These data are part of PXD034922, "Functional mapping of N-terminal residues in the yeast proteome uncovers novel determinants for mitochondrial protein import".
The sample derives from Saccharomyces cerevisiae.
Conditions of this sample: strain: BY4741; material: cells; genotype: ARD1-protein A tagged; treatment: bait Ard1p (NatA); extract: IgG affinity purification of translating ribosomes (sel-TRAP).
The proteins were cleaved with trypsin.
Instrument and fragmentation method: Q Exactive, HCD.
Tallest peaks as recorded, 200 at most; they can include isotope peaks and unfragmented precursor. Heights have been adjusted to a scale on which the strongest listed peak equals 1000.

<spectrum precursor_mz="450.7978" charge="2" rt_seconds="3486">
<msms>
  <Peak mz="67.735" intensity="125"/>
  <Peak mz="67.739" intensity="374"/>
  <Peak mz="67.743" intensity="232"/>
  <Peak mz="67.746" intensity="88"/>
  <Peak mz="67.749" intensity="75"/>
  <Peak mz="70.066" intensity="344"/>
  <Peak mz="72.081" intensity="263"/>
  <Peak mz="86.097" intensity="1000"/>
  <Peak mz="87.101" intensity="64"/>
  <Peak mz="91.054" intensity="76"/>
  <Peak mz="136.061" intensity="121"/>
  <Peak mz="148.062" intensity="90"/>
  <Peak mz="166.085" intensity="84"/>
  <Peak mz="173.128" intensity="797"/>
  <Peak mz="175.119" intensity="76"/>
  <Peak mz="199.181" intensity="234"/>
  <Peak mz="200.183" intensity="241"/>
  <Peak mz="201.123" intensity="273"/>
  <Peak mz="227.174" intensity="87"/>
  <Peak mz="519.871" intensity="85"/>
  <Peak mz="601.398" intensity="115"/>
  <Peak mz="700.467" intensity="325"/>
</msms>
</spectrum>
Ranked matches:
  SIVSLLLR: 90%
Modified residues: none | Monoisotopic mass: 899.5804 Da | Share of listed intensity explained: 63% | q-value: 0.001 | Protein: DNA damage checkpoint protein LCD1 (LCD1, Q04377) | Protein's organism: Saccharomyces cerevisiae | Observed mass: 899.581 Da | Order not fixed by the main ion series: S1-I2, S4-L7
Peak identities:
- 72.081: immonium V
- 86.097: immonium L/I
- 87.101: immonium L/I 13C
- 173.128: a2
- 175.119: y1
- 199.181: LL-CO internal
- 201.123: b2
- 227.174: LL internal
- 601.398: y5
- 700.467: y6